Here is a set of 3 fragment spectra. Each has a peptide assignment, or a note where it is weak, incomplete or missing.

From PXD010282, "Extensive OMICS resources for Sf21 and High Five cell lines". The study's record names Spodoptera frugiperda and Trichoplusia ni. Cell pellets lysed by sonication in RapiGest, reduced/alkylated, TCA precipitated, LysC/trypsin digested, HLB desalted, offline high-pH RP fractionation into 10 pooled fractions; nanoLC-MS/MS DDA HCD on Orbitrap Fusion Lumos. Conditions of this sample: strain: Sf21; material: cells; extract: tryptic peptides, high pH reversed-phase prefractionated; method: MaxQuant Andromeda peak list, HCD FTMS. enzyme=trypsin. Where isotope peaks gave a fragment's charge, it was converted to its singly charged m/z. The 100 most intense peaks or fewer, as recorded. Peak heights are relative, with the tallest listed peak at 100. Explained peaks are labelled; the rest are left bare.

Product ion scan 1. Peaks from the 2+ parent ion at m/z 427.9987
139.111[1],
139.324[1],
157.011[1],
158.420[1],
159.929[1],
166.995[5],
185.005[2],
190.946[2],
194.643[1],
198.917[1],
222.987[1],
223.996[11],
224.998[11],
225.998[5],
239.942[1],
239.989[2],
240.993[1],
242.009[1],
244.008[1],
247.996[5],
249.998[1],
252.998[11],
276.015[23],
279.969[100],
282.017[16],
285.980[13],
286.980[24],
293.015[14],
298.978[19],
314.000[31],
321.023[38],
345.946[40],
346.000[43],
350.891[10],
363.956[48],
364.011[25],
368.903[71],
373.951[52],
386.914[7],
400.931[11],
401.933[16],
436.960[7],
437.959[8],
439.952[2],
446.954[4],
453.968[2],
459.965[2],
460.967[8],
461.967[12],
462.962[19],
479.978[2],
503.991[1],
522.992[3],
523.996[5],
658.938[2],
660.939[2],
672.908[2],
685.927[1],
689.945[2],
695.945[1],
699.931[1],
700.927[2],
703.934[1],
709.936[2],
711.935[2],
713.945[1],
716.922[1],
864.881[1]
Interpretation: unassigned
Observed mass: 853.983 Da

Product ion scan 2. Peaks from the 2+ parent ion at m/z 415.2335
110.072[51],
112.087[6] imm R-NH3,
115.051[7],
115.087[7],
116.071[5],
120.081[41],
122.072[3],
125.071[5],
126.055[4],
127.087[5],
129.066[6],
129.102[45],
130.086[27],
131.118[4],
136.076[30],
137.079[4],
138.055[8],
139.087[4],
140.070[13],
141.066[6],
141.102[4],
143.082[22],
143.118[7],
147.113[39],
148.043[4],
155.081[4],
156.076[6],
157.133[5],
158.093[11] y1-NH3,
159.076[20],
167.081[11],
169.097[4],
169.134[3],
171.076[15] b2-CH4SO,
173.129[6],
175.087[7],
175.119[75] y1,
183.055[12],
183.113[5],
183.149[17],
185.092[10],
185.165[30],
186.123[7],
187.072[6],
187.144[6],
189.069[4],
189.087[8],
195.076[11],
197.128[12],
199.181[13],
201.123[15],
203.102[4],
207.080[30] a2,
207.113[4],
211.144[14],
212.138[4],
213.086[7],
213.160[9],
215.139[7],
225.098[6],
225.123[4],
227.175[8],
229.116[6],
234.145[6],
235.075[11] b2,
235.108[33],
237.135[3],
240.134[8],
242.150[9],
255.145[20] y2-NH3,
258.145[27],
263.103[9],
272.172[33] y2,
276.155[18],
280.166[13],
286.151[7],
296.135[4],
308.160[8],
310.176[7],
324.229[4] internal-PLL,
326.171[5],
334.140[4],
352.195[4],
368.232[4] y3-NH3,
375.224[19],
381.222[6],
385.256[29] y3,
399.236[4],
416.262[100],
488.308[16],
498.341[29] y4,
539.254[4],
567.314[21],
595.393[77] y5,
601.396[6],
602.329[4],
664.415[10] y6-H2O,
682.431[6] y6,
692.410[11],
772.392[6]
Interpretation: M[Oxidation]SPLLPR
Match confidence: fairly confident
Runners-up: none close
PTMs: oxidation on M1
Chemical formula: C36H64N10O10S
Monoisotopic mass: 828.4528 Da
Precursor mass error: -0.4 ppm
Share of listed intensity explained: 26%
Observed mass: 828.452 Da

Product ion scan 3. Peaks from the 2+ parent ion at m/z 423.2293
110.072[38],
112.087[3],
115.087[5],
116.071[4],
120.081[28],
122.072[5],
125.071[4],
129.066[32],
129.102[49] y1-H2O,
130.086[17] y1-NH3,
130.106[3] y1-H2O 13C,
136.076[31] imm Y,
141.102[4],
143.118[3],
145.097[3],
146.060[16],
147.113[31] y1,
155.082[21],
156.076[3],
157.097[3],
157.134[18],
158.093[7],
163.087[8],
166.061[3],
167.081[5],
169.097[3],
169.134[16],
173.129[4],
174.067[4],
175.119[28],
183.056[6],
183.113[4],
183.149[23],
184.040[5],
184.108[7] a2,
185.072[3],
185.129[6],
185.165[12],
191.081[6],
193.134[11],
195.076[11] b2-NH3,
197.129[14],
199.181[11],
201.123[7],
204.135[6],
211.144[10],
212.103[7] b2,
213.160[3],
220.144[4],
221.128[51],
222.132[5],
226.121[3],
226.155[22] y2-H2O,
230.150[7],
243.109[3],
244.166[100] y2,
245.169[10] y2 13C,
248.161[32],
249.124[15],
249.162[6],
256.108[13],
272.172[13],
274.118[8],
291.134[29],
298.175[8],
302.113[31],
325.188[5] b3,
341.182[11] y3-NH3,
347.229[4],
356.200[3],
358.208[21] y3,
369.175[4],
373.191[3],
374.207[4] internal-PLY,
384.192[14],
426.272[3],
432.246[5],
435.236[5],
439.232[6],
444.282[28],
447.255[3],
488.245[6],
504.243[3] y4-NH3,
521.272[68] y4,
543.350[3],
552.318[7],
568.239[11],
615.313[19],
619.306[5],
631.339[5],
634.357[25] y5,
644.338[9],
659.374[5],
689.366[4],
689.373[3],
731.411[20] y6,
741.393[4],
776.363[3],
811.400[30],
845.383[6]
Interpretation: NPLYNPK
Match confidence: fairly confident
Runners-up: none close
PTMs: none
Chemical formula: C39H60N10O11
Monoisotopic mass: 844.4443 Da
Precursor mass error: -0.3 ppm
Share of listed intensity explained: 35%
Observed mass: 844.444 Da